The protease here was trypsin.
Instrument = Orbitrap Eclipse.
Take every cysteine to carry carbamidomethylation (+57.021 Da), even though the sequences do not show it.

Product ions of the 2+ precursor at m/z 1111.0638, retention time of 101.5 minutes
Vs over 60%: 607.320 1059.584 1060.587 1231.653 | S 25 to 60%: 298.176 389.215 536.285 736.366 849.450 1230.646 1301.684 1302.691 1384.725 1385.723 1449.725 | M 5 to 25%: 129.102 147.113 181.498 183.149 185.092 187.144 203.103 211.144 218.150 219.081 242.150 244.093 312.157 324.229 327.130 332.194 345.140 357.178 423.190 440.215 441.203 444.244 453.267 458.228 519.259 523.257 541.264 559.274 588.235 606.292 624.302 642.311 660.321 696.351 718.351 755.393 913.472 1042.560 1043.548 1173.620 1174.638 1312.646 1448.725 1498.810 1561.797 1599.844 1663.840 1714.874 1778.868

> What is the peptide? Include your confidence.
TTIQDTIM(ox)AGNPILEAFGNAK
Match confidence: firm

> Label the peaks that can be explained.
mz,ion
1060.587,y10 13C
1059.584,y10
607.320,y6
536.285,y5
849.450,y8
736.366,y7
389.215,y4
298.176,b3-H2O
1230.646,y12
1301.684,y13
1384.725,y14-CH4SO
203.103,b2
327.130,int QDT-H2O
1448.725,y14
242.150,int IQ
642.311,b6-H2O
185.092,b2-H2O
357.178,int IQD
244.093,int QD
1173.620,y11
211.144,int PI
183.149,int PI-CO
458.228,int TIQD
755.393,b7-H2O
345.140,int QDT
332.194,y3
541.264,b5-H2O
218.150,y2
519.259,y5-NH3
718.351,y7-H2O
129.102,y1-H2O
1561.797,y15
660.321,b6
324.229,int PIL
559.274,b5
444.244,b4
1042.560,y10-NH3
219.081,int M(ox)A
147.113,y1

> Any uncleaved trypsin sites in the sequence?
Zero missed sites.